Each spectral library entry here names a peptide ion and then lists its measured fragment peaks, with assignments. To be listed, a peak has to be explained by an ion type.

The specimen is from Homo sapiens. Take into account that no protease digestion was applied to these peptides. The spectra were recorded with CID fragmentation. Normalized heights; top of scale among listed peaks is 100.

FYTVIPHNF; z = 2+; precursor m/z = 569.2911
m/z 514.239 intensiteit 100 = y4
m/z 827.438 intensiteit 70 = y7
m/z 627.323 intensiteit 61 = y5
m/z 606.327 intensiteit 40 = b5-H2O
m/z 405.217 intensiteit 33 = y7-H2O++
m/z 311.138 intensiteit 29 = b2
m/z 624.338 intensiteit 27 = b5
m/z 283.143 intensiteit 26 = a2
m/z 493.244 intensiteit 24 = b4-H2O
m/z 726.391 intensiteit 22 = y6
m/z 412.185 intensiteit 14 = b3
m/z 486.748 intensiteit 12 = b8++
m/z 496.229 intensiteit 10 = y4-H2O
m/z 511.253 intensiteit 9 = b4
m/z 417.187 intensiteit 8 = y3
m/z 809.428 intensiteit 7 = y7-H2O
m/z 477.743 intensiteit 6 = b8-H2O++
m/z 596.342 intensiteit 5 = a5
m/z 840.437 intensiteit 4 = b7-H2O
Confidence: 99%